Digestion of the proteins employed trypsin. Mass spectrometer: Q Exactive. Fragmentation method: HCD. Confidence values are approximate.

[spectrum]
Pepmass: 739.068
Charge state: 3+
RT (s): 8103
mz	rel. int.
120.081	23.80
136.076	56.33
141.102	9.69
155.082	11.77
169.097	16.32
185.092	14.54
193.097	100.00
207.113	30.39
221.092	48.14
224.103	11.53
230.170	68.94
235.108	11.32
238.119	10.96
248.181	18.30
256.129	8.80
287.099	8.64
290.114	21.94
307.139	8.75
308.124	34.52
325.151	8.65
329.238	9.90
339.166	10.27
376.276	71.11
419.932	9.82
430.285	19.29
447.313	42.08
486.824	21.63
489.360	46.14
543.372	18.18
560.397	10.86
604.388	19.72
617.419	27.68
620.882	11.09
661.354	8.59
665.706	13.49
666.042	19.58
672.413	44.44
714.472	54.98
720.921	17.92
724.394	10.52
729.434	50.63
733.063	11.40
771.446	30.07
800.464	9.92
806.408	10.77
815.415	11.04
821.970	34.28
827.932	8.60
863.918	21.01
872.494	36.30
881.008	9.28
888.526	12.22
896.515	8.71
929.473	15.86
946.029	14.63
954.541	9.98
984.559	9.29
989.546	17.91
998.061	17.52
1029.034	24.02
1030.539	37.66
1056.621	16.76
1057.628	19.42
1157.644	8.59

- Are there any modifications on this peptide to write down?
  Yes. To be listed: a TMT 6/10/11-plex tag on K17.

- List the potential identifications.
  GYSFTTTAEREIVRDIK(+229.16)
Confidence: 99%

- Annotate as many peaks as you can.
  * 376.276 = y1
* 489.360 = y2
* 604.388 = y3
* 430.285 = y5^2
* 486.824 = y6^2
* 729.434 = y10^2
* 881.008 = y13^2
* 954.541 = y14^2
* 998.061 = y15^2
* 665.706 = y15^3
* 221.092 = b2
* 308.124 = b3
* 806.408 = b14^2
* 863.918 = b15^2
* 620.882 = y8-NH3^2
* 720.921 = y10-NH3^2
* 771.446 = y11-NH3^2
* 821.970 = y12-NH3^2
* 872.494 = y13-NH3^2
* 946.029 = y14-NH3^2
* 989.546 = y15-NH3^2
* 290.114 = b3-H2O
* 193.097 = a2
* 733.063 = prec-H2O^3
* 207.113 = int SF-CO
* 235.108 = int SF
* 120.081 = imm F
* 136.076 = imm Y
* 230.170 = cleaved tag
* 666.042 = y15^3 M+1